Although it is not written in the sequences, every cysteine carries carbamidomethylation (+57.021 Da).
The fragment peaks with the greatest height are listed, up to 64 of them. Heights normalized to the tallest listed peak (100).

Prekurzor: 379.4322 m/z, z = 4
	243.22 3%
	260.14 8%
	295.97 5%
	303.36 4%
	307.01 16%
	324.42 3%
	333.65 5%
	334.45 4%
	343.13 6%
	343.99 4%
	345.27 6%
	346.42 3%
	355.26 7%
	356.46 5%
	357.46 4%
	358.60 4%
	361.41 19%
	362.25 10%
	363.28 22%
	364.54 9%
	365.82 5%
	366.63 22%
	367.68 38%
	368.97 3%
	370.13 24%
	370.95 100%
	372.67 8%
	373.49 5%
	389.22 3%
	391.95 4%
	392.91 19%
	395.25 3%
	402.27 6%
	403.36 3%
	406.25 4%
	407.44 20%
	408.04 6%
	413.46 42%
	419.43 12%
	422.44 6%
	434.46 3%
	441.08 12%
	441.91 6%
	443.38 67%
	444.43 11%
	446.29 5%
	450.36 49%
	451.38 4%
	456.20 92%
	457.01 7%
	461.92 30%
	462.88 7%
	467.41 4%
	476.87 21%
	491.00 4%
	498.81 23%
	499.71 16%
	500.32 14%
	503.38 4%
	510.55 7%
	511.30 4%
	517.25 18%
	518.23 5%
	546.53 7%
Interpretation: MQEQLTHHDFTK (prob. 99%)
Modifications: none | Elemental formula: C65H99N19O21S | Monoisotopic mass: 1513.6984 Da | Matched intensity: 18% | Source protein: EH domain-containing protein 1 (CGI_10005813, K1PWB9) | Protein positions: 359-370 | Order not fixed by the main ion series: H7-D9, F10-K12
Interpreted peaks: b2 260.14 | b3 389.22 | y6^2 392.91 | y3 395.25 | y10^3 419.43 | y7^2 443.38 | y11^3 461.92 | b4 517.25 | b4+i 518.23

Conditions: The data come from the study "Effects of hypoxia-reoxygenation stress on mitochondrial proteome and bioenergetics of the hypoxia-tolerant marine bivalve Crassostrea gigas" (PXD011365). Taxon: Magallana gigas. Conditions of this sample: material: gill mitochondria; extract: phosphoprotein-enriched mitochondrial proteins. Proteolytic enzyme: trypsin. Fragments were measured at unit resolution, so match them within 0.5 m/z.